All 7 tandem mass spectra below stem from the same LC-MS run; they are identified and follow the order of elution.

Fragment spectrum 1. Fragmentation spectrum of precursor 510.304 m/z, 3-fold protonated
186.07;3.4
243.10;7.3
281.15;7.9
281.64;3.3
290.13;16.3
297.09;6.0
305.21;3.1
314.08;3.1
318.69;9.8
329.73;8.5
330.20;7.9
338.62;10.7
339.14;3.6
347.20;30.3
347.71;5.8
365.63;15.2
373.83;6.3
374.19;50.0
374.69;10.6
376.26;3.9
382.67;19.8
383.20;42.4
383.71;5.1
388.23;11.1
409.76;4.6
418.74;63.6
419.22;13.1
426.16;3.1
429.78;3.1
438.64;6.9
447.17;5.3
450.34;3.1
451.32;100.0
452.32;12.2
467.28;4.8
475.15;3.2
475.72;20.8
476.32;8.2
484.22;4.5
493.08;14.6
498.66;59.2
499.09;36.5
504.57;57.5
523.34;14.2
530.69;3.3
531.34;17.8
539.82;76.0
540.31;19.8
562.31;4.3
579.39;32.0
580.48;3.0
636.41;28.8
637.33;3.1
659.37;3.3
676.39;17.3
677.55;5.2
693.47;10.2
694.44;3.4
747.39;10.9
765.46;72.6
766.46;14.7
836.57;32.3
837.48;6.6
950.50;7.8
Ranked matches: {"[+304.2071]-AFLEANQK[+304.2071]": "secure"}
Annotated peaks:
186.07;3.4 unknown
243.10;7.3 unknown
281.15;7.9 unknown
281.64;3.3 unknown
290.13;16.3 y2++
297.09;6.0 unknown
305.21;3.1 unknown
314.08;3.1 unknown
318.69;9.8 b3++
329.73;8.5 unknown
330.20;7.9 unknown
338.62;10.7 unknown
339.14;3.6 unknown
347.20;30.3 y3++
347.71;5.8 unknown
365.63;15.2 unknown
373.83;6.3 unknown
374.19;50.0 unknown
374.69;10.6 unknown
376.26;3.9 b1+
382.67;19.8 y4++
383.20;42.4 unknown
383.71;5.1 unknown
388.23;11.1 unknown
409.76;4.6 b5-H2O++
418.74;63.6 b5++
419.22;13.1 unknown
426.16;3.1 unknown
429.78;3.1 unknown
438.64;6.9 unknown
447.17;5.3 y5++
450.34;3.1 unknown
451.32;100.0 y1+
452.32;12.2 y1+ M+1
467.28;4.8 unknown
475.15;3.2 unknown
475.72;20.8 b6++
476.32;8.2 unknown
484.22;4.5 unknown
493.08;14.6 unknown
498.66;59.2 unknown
499.09;36.5 unknown
504.57;57.5 precursor-H2O+++
523.34;14.2 b2+
530.69;3.3 unknown
531.34;17.8 unknown
539.82;76.0 b7++
540.31;19.8 unknown
562.31;4.3 y2-NH3+
579.39;32.0 y2+
580.48;3.0 y2+ M+1
636.41;28.8 b3+
637.33;3.1 b3+ M+1
659.37;3.3 unknown
676.39;17.3 y3-NH3+
677.55;5.2 y3-NH3+ M+1
693.47;10.2 y3+
694.44;3.4 y3+ M+1
747.39;10.9 y4-NH3+ or b4-H2O+
765.46;72.6 b4+
766.46;14.7 b4+ M+1
836.57;32.3 b5+
837.48;6.6 b5+ M+1
950.50;7.8 b6+

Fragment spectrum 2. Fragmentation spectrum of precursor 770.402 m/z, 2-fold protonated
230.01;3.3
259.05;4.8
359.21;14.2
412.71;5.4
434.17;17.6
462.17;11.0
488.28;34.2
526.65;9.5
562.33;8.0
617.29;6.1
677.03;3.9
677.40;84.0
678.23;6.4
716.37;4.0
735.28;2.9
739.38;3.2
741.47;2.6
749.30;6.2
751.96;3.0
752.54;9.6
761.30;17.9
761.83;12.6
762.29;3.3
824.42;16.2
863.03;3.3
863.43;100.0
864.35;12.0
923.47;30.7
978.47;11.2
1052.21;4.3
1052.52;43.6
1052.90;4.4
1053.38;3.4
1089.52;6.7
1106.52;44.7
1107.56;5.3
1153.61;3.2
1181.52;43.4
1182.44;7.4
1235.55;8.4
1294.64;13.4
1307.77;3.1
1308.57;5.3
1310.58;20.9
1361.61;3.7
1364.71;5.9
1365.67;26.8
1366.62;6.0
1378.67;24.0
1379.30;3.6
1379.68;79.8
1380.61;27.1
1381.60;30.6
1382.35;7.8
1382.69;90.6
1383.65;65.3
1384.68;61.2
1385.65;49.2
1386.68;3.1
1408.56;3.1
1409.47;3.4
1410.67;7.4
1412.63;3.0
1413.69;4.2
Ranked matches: {"[+304.2071]-EQDFVEEIAR": "secure"}
Annotated peaks:
230.01;3.3 unknown
259.05;4.8 unknown
359.21;14.2 y3+
412.71;5.4 unknown
434.17;17.6 b1+
462.17;11.0 unknown
488.28;34.2 y4+
526.65;9.5 unknown
562.33;8.0 b2+
617.29;6.1 y5+
677.03;3.9 unknown
677.40;84.0 b3+
678.23;6.4 b3+ M+1
716.37;4.0 y6+
735.28;2.9 unknown
739.38;3.2 unknown
741.47;2.6 unknown
749.30;6.2 unknown
751.96;3.0 unknown
752.54;9.6 unknown
761.30;17.9 precursor-H2O++
761.83;12.6 unknown
762.29;3.3 unknown
824.42;16.2 b4+
863.03;3.3 unknown
863.43;100.0 y7+
864.35;12.0 y7+ M+1
923.47;30.7 b5+
978.47;11.2 y8+
1052.21;4.3 unknown
1052.52;43.6 b6+
1052.90;4.4 unknown
1053.38;3.4 unknown
1089.52;6.7 y9-NH3+
1106.52;44.7 y9+
1107.56;5.3 y9+ M+1
1153.61;3.2 a7+
1181.52;43.4 b7+
1182.44;7.4 b7+ M+1
1235.55;8.4 unknown
1294.64;13.4 b8+
1307.77;3.1 unknown
1308.57;5.3 unknown
1310.58;20.9 unknown
1361.61;3.7 unknown
1364.71;5.9 unknown
1365.67;26.8 b9+
1366.62;6.0 b9+ M+1
1378.67;24.0 unknown
1379.30;3.6 unknown
1379.68;79.8 unknown
1380.61;27.1 unknown
1381.60;30.6 unknown
1382.35;7.8 unknown
1382.69;90.6 unknown
1383.65;65.3 unknown
1384.68;61.2 unknown
1385.65;49.2 unknown
1386.68;3.1 unknown
1408.56;3.1 unknown
1409.47;3.4 unknown
1410.67;7.4 unknown
1412.63;3.0 unknown
1413.69;4.2 unknown

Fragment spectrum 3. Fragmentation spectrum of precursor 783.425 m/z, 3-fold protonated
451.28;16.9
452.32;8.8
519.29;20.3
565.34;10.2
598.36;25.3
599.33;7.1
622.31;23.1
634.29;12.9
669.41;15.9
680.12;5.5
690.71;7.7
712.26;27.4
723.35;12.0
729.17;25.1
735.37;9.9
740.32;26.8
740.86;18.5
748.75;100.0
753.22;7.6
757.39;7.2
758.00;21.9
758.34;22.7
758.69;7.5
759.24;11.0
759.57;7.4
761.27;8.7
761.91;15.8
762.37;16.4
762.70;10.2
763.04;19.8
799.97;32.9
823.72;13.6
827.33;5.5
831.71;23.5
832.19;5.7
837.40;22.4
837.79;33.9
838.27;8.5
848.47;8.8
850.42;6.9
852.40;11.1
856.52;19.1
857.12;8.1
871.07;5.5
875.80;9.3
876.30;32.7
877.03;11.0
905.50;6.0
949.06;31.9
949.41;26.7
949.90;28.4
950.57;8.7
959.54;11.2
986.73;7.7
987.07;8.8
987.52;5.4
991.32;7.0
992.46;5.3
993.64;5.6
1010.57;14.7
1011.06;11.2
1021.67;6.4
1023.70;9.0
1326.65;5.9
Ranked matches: {"[+304.2071]-IFGAQAEGC[+57.0215]SPVSAAFK[+304.2071]": "probable"}
Annotated peaks:
451.28;16.9 y1+
452.32;8.8 unknown
519.29;20.3 unknown
565.34;10.2 b2+
598.36;25.3 y2+
599.33;7.1 y2+ M+1
622.31;23.1 b3+
634.29;12.9 unknown
669.41;15.9 y3+
680.12;5.5 unknown
690.71;7.7 unknown
712.26;27.4 unknown
723.35;12.0 unknown
729.17;25.1 y11++
735.37;9.9 unknown
740.32;26.8 y4+
740.86;18.5 unknown
748.75;100.0 unknown
753.22;7.6 unknown
757.39;7.2 unknown
758.00;21.9 unknown
758.34;22.7 unknown
758.69;7.5 unknown
759.24;11.0 unknown
759.57;7.4 unknown
761.27;8.7 b12++
761.91;15.8 unknown
762.37;16.4 unknown
762.70;10.2 unknown
763.04;19.8 unknown
799.97;32.9 unknown
823.72;13.6 unknown
827.33;5.5 y5+
831.71;23.5 unknown
832.19;5.7 unknown
837.40;22.4 unknown
837.79;33.9 unknown
838.27;8.5 unknown
848.47;8.8 unknown
850.42;6.9 unknown
852.40;11.1 unknown
856.52;19.1 unknown
857.12;8.1 unknown
871.07;5.5 unknown
875.80;9.3 unknown
876.30;32.7 b15++
877.03;11.0 unknown
905.50;6.0 unknown
949.06;31.9 unknown
949.41;26.7 b16++
949.90;28.4 unknown
950.57;8.7 unknown
959.54;11.2 unknown
986.73;7.7 unknown
987.07;8.8 unknown
987.52;5.4 unknown
991.32;7.0 unknown
992.46;5.3 unknown
993.64;5.6 a7+
1010.57;14.7 unknown
1011.06;11.2 unknown
1021.67;6.4 b7+
1023.70;9.0 y7+
1326.65;5.9 unknown

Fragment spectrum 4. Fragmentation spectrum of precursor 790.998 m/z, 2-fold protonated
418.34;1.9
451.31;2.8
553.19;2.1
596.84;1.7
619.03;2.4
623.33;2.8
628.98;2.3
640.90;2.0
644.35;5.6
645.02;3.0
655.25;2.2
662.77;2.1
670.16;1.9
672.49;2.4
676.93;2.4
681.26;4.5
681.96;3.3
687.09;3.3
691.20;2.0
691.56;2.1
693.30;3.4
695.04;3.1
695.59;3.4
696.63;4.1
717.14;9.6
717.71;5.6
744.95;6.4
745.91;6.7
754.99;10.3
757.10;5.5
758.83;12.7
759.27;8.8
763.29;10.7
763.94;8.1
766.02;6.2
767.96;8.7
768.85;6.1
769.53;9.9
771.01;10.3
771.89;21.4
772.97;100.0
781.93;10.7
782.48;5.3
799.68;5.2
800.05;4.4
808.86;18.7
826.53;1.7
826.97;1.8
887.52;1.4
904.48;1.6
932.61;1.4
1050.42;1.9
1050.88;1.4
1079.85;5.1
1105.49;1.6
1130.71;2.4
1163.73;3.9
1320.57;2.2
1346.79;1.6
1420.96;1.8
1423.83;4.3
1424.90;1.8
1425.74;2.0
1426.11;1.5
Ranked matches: {"[+304.2071]-ILLNSLGDK[+304.2071]": "probable"}
Annotated peaks:
418.34;1.9 unknown
451.31;2.8 y1+
553.19;2.1 unknown
596.84;1.7 unknown
619.03;2.4 unknown
623.33;2.8 y3+
628.98;2.3 unknown
640.90;2.0 unknown
644.35;5.6 b3+
645.02;3.0 unknown
655.25;2.2 unknown
662.77;2.1 unknown
670.16;1.9 unknown
672.49;2.4 unknown
676.93;2.4 unknown
681.26;4.5 unknown
681.96;3.3 unknown
687.09;3.3 unknown
691.20;2.0 unknown
691.56;2.1 unknown
693.30;3.4 unknown
695.04;3.1 unknown
695.59;3.4 unknown
696.63;4.1 unknown
717.14;9.6 unknown
717.71;5.6 unknown
744.95;6.4 unknown
745.91;6.7 unknown
754.99;10.3 unknown
757.10;5.5 unknown
758.83;12.7 unknown
759.27;8.8 unknown
763.29;10.7 unknown
763.94;8.1 unknown
766.02;6.2 unknown
767.96;8.7 unknown
768.85;6.1 unknown
769.53;9.9 unknown
771.01;10.3 unknown
771.89;21.4 unknown
772.97;100.0 unknown
781.93;10.7 precursor-H2O++
782.48;5.3 unknown
799.68;5.2 unknown
800.05;4.4 unknown
808.86;18.7 unknown
826.53;1.7 unknown
826.97;1.8 unknown
887.52;1.4 unknown
904.48;1.6 unknown
932.61;1.4 unknown
1050.42;1.9 unknown
1050.88;1.4 unknown
1079.85;5.1 unknown
1105.49;1.6 unknown
1130.71;2.4 b8+
1163.73;3.9 y8+
1320.57;2.2 unknown
1346.79;1.6 unknown
1420.96;1.8 unknown
1423.83;4.3 unknown
1424.90;1.8 unknown
1425.74;2.0 unknown
1426.11;1.5 unknown

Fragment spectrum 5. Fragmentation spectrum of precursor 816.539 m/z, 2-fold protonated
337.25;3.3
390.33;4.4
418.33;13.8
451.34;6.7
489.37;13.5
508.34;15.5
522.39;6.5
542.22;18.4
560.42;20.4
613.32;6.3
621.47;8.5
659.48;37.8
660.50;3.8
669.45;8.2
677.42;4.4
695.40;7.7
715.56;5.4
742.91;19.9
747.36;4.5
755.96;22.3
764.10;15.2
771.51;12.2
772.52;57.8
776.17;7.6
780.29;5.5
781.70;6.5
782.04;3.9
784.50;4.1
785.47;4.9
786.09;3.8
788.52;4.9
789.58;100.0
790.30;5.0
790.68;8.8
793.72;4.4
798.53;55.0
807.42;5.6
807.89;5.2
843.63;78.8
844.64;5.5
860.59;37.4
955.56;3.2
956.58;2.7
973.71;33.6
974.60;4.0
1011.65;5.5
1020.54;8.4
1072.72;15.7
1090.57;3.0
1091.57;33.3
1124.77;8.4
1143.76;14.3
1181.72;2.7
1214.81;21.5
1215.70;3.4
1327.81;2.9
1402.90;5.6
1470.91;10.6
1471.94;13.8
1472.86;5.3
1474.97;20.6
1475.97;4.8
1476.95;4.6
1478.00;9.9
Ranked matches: {"[+304.2071]-LAAVLAPALGK[+304.2071]": "secure"}
Annotated peaks:
337.25;3.3 unknown
390.33;4.4 a1+
418.33;13.8 b1+
451.34;6.7 y1+
489.37;13.5 b2+
508.34;15.5 y2+
522.39;6.5 unknown
542.22;18.4 unknown
560.42;20.4 b3+
613.32;6.3 unknown
621.47;8.5 y3+
659.48;37.8 b4+
660.50;3.8 b4+ M+1
669.45;8.2 unknown
677.42;4.4 unknown
695.40;7.7 unknown
715.56;5.4 unknown
742.91;19.9 unknown
747.36;4.5 unknown
755.96;22.3 unknown
764.10;15.2 unknown
771.51;12.2 y5-H2O+
772.52;57.8 b5+
776.17;7.6 unknown
780.29;5.5 unknown
781.70;6.5 unknown
782.04;3.9 unknown
784.50;4.1 unknown
785.47;4.9 unknown
786.09;3.8 unknown
788.52;4.9 unknown
789.58;100.0 y5+
790.30;5.0 unknown
790.68;8.8 unknown
793.72;4.4 unknown
798.53;55.0 unknown
807.42;5.6 unknown
807.89;5.2 unknown
843.63;78.8 b6+
844.64;5.5 b6+ M+1
860.59;37.4 y6+
955.56;3.2 unknown
956.58;2.7 unknown
973.71;33.6 y7+
974.60;4.0 y7+ M+1
1011.65;5.5 b8+
1020.54;8.4 unknown
1072.72;15.7 y8+
1090.57;3.0 unknown
1091.57;33.3 unknown
1124.77;8.4 b9+
1143.76;14.3 y9+
1181.72;2.7 b10+
1214.81;21.5 y10+
1215.70;3.4 y10+ M+1
1327.81;2.9 unknown
1402.90;5.6 unknown
1470.91;10.6 unknown
1471.94;13.8 unknown
1472.86;5.3 unknown
1474.97;20.6 unknown
1475.97;4.8 unknown
1476.95;4.6 unknown
1478.00;9.9 unknown

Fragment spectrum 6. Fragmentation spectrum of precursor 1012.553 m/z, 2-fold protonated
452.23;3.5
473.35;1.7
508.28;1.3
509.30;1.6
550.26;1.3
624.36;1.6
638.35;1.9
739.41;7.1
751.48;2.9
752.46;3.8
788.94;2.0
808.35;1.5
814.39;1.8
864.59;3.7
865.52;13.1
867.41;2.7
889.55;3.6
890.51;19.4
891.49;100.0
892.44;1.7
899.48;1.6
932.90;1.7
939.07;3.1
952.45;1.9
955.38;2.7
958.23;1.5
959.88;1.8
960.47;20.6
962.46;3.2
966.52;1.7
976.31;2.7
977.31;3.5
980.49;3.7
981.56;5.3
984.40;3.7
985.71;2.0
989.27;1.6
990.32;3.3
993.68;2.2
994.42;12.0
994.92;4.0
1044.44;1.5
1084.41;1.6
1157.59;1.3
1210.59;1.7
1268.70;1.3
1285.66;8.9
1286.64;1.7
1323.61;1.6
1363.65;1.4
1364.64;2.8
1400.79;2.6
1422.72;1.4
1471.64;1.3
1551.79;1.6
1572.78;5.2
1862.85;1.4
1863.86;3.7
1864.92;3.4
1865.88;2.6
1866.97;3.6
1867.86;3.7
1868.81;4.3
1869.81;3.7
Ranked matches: {"[+304.2071]-FTADQLTELVEAAGVR": "probable"}
Annotated peaks:
452.23;3.5 b1+
473.35;1.7 unknown
508.28;1.3 unknown
509.30;1.6 unknown
550.26;1.3 unknown
624.36;1.6 b3+
638.35;1.9 unknown
739.41;7.1 b4+
751.48;2.9 unknown
752.46;3.8 unknown
788.94;2.0 unknown
808.35;1.5 unknown
814.39;1.8 unknown
864.59;3.7 unknown
865.52;13.1 unknown
867.41;2.7 b5+
889.55;3.6 unknown
890.51;19.4 unknown
891.49;100.0 unknown
892.44;1.7 unknown
899.48;1.6 unknown
932.90;1.7 unknown
939.07;3.1 unknown
952.45;1.9 unknown
955.38;2.7 unknown
958.23;1.5 unknown
959.88;1.8 unknown
960.47;20.6 unknown
962.46;3.2 b6-H2O+
966.52;1.7 unknown
976.31;2.7 unknown
977.31;3.5 unknown
980.49;3.7 b6+
981.56;5.3 unknown
984.40;3.7 unknown
985.71;2.0 unknown
989.27;1.6 unknown
990.32;3.3 unknown
993.68;2.2 unknown
994.42;12.0 unknown
994.92;4.0 unknown
1044.44;1.5 unknown
1084.41;1.6 unknown
1157.59;1.3 unknown
1210.59;1.7 b8+
1268.70;1.3 unknown
1285.66;8.9 y12+
1286.64;1.7 y12+ M+1
1323.61;1.6 unknown
1363.65;1.4 unknown
1364.64;2.8 unknown
1400.79;2.6 y13+
1422.72;1.4 b10+
1471.64;1.3 unknown
1551.79;1.6 b11+
1572.78;5.2 y15+
1862.85;1.4 unknown
1863.86;3.7 unknown
1864.92;3.4 unknown
1865.88;2.6 unknown
1866.97;3.6 unknown
1867.86;3.7 unknown
1868.81;4.3 unknown
1869.81;3.7 unknown

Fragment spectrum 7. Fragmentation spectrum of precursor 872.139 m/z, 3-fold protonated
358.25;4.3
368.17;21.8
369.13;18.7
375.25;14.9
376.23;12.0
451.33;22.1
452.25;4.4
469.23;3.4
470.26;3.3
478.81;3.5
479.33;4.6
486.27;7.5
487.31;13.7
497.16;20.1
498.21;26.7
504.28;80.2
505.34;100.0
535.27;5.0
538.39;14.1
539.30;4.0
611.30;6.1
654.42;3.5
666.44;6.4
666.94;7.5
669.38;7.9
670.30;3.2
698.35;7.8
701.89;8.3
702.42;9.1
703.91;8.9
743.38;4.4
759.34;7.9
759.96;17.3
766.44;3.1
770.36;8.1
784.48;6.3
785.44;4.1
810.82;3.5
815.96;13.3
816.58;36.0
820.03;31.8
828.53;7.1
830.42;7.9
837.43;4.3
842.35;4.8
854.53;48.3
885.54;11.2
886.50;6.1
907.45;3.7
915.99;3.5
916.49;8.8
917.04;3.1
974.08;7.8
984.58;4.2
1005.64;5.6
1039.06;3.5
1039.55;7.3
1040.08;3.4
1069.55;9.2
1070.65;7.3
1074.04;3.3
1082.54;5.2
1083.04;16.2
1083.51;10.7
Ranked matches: {"[+304.2071]-NAPQQLIDFADLVTDMSK[+304.2071]": "probable"}
Annotated peaks:
358.25;4.3 unknown
368.17;21.8 unknown
369.13;18.7 unknown
375.25;14.9 unknown
376.23;12.0 unknown
451.33;22.1 y1+
452.25;4.4 y1+ M+1
469.23;3.4 unknown
470.26;3.3 unknown
478.81;3.5 unknown
479.33;4.6 unknown
486.27;7.5 unknown
487.31;13.7 unknown
497.16;20.1 unknown
498.21;26.7 unknown
504.28;80.2 unknown
505.34;100.0 unknown
535.27;5.0 unknown
538.39;14.1 y2+
539.30;4.0 y2+ M+1
611.30;6.1 unknown
654.42;3.5 unknown
666.44;6.4 b9++
666.94;7.5 unknown
669.38;7.9 y3+
670.30;3.2 y3+ M+1
698.35;7.8 b4-NH3+
701.89;8.3 b10++
702.42;9.1 unknown
703.91;8.9 unknown
743.38;4.4 unknown
759.34;7.9 unknown
759.96;17.3 unknown
766.44;3.1 y4-H2O+
770.36;8.1 unknown
784.48;6.3 y4+
785.44;4.1 y4+ M+1
810.82;3.5 unknown
815.96;13.3 b12++
816.58;36.0 unknown
820.03;31.8 unknown
828.53;7.1 unknown
830.42;7.9 unknown
837.43;4.3 unknown
842.35;4.8 unknown
854.53;48.3 unknown
885.54;11.2 y5+
886.50;6.1 unknown
907.45;3.7 unknown
915.99;3.5 unknown
916.49;8.8 b14++
917.04;3.1 unknown
974.08;7.8 unknown
984.58;4.2 y6+
1005.64;5.6 unknown
1039.06;3.5 b16++
1039.55;7.3 unknown
1040.08;3.4 unknown
1069.55;9.2 b7+
1070.65;7.3 b7+ M+1
1074.04;3.3 unknown
1082.54;5.2 unknown
1083.04;16.2 b17++
1083.51;10.7 unknown

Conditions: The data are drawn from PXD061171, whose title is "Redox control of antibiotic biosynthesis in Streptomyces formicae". Sample origin: Streptomyces formicae. Biomass from SFM agar (5 days, cellophane) lysed in SDS, chloroform/methanol precipitation, trypsin digestion in SDC, TMT16plex labelling, pooled, high-pH reversed-phase fractionation, LC-MS/MS on Orbitrap Eclipse. Recorded for this sample: material: whole-cell biomass; medium: SFM agar; time: 5 days growth. The digest was prepared with trypsin. Measured on Orbitrap Eclipse (CID). Expect fragment mass errors of up to 0.5 m/z.